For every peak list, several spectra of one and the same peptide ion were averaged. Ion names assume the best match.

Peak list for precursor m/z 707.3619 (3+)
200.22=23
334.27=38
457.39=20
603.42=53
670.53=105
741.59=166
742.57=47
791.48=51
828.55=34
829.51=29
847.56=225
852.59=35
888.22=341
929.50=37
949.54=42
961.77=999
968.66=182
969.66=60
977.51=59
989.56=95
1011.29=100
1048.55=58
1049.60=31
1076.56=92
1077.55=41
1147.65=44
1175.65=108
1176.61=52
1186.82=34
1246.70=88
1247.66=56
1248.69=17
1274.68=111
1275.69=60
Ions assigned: y8-H2O 828.55; y15++ 888.22; y16++ 961.77; b8 989.56; y17++ 1011.29; b9 1175.65; b9 isotope 1176.61; a10 1246.70; b10 1274.68; b10 isotope 1275.69
ID: VVFWDGERWVPFATASPR
Confidence: probable
Modifications: none
Molecular formula: C101H142N26O25
Backbone bonds with an ion: 6 of 17
Order taken from the database: W4-R8, P11-R18

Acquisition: The sample is from Zea mays. Fragmentation technique: HCD. Low-resolution MS/MS; allow 0.5 m/z on fragment masses.